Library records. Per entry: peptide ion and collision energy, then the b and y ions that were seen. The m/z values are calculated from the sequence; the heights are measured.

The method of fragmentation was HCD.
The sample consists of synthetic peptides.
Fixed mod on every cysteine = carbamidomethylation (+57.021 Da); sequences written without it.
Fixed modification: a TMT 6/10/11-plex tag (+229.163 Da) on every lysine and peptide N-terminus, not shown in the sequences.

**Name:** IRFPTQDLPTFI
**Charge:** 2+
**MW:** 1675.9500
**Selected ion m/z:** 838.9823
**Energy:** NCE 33
# m/e, height, annotation
279.170, 22.0, y2
343.254, 3.0, b1
380.218, 3.0, y3
477.271, 28.0, y4
486.795, 2.0, b6++
499.355, 3.0, b2
544.309, 100.0, b7++
590.355, 4.0, y5
600.851, 44.0, b8++
646.424, 3.0, b3
649.377, 23.0, b9++
699.901, 43.0, b10++
773.435, 18.0, b11++
972.583, 2.0, b6
1087.610, 39.0, b7
1200.694, 24.0, b8
1334.710, 1.0, y11
1398.794, 4.0, b10

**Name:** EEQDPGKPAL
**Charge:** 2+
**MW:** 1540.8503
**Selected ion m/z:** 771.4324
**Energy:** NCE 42
# m/e, height, annotation
203.139, 3.0, y2
300.192, 12.0, y3
359.213, 43.0, b1
488.255, 33.0, b2
616.314, 18.0, b3
621.840, 21.0, b7++
657.450, 7.0, y4
670.367, 2.0, b8++
705.885, 3.0, b9++
714.471, 4.0, y5
731.341, 100.0, b4
811.524, 41.0, y6
828.394, 2.0, b5
885.415, 6.0, b6
926.551, 2.0, y7

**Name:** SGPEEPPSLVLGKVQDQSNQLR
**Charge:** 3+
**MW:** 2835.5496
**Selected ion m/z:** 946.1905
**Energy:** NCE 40
# m/e, height, annotation
175.119, 25.0, y1
288.203, 5.0, y2
317.202, 24.0, b1
374.224, 21.0, b2
416.262, 4.0, y3
471.276, 3.0, b3
530.305, 4.0, y4
600.319, 42.0, b4
617.337, 8.0, y5
722.907, 3.0, y10++
729.362, 100.0, b5
745.395, 67.0, y6
751.418, 6.0, y11++
807.960, 8.0, y12++
826.414, 11.0, b6
857.494, 5.0, y13++
860.422, 9.0, y7
875.511, 8.0, b13++
914.036, 4.0, y14++
925.045, 2.0, b14++
957.552, 3.0, y15++
988.481, 15.0, y8
989.075, 1.0, b15++
1006.078, 9.0, y16++
1010.499, 11.0, b8
1046.588, 12.0, b16++
1054.605, 23.0, y17++
1087.549, 16.0, y9
1110.617, 2.0, b17++
1119.126, 2.0, y18++
1123.583, 9.0, b9
1222.652, 7.0, b10
1331.726, 4.0, b21++
1335.736, 3.0, b11
1444.807, 2.0, y10
1501.828, 14.0, y11
1614.912, 8.0, y12
1713.981, 3.0, y13

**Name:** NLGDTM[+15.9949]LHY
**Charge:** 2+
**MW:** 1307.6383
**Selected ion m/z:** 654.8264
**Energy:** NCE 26
# m/e, height, annotation
182.081, 4.7, y1
319.140, 90.6, y2
344.213, 4.7, b1
432.224, 10.9, y3
457.297, 9.4, b2
514.319, 3.1, b3
564.289, 98.4, b8++
629.346, 59.4, b4
680.307, 15.6, y5
730.393, 21.9, b5
852.356, 4.7, y7
877.429, 60.9, b6
965.440, 3.1, y8
990.513, 100.0, b7

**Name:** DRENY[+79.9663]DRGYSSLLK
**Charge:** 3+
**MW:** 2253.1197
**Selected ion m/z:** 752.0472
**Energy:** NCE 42
# m/e, height, annotation
251.153, 4.0, b2++
345.197, 53.0, b1
372.696, 5.0, b4++
376.276, 100.0, y1
489.360, 58.0, y2
494.210, 4.0, b5++
501.298, 18.0, b2
551.724, 16.0, b6++
576.851, 47.0, y8++
602.444, 20.0, y3
629.774, 7.0, b7++
634.364, 3.0, y9++
689.476, 25.0, y4
744.384, 4.0, b4
755.879, 5.0, y10++
776.508, 28.0, y5
783.333, 2.0, b10++
812.900, 8.0, y11++
877.422, 6.0, y12++
939.571, 6.0, y6
955.472, 5.0, y13++
996.593, 20.0, y7
1102.440, 11.0, b6
1152.694, 3.0, y8